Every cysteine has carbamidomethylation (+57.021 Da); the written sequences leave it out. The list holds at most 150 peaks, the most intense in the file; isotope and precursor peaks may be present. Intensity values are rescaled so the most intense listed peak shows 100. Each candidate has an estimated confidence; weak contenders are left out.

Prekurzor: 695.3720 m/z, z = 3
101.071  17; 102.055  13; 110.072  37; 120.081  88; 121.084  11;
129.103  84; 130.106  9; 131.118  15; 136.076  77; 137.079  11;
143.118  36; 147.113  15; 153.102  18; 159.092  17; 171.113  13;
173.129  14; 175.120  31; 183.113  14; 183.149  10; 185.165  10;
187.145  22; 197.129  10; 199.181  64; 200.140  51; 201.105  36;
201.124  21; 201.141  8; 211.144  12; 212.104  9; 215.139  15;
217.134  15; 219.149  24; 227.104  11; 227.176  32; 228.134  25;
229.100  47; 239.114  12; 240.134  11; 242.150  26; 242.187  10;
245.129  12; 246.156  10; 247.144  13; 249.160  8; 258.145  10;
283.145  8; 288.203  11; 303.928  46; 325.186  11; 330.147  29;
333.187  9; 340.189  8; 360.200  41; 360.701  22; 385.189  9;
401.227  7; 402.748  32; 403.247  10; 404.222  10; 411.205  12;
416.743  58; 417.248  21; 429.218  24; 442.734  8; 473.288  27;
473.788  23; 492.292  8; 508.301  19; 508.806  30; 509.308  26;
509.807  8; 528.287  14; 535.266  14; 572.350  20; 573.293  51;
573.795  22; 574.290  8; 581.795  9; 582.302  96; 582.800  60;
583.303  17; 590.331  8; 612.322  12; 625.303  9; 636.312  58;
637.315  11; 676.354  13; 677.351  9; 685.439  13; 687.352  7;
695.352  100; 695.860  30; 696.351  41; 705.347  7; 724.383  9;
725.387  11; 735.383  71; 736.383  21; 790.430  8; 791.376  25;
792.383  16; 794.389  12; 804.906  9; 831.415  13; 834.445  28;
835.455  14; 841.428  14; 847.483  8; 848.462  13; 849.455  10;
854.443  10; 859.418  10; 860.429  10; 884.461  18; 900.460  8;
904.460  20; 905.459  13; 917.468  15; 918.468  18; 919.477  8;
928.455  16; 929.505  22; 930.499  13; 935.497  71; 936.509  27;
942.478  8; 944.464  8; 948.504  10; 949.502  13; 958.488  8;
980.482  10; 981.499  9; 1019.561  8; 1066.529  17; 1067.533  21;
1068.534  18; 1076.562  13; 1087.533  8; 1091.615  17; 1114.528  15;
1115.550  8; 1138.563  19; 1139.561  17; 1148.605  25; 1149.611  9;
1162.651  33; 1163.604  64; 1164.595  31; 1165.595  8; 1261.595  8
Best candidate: TLRHPNILAYIDGLETEK picked at isotope +1
Probability correct: 90%
Other contenders: n/a
PTMs: none
Molecular formula: C93H151N25O29
Backbone bonds with an ion: 10 of 17
Source protein: N-terminal kinase-like protein (Scyl1, Q9EQC5)
Taxon: Mus musculus
Precursor neutral mass: 2083.094 Da (M+1 peak)
Order not fixed by the main ion series: T1-L2, R3-H4, P5-N6, G13-E17
Peak assignments: 102.055 Imm-E, 110.072 Imm-H, 129.103 y1-H2O, 130.106 y1-H2O 13C, 136.076 Imm-Y, 137.079 Imm-Y 13C, 147.113 y1, 187.145 a2, 197.129 b2-H2O, 215.139 b2, 258.145 y2-H2O, 325.186 int(PNI), 360.200 b6++, 360.701 b6++ 13C, 416.743 b7++, 417.248 b7++ 13C, 473.288 b8++, 473.788 b8++ 13C, 508.301 b4, 508.806 b9++, 509.308 int(PNILA), 590.331 b10++, 676.354 y6, 724.383 b13-NH3++, 791.376 y7, 792.383 y7 13C, 904.460 y8, 905.459 y8 13C, 1067.533 y9, 1068.534 y9 13C, 1138.563 y10, 1139.561 y10 13C, 1162.651 b10-NH3

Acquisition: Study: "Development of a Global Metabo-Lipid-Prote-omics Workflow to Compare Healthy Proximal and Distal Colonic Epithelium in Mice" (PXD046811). Sample origin: Mus musculus. Sample details: genotype: wild type; health: healthy. The digestion used trypsin. Setup: Q Exactive HF-X, HCD.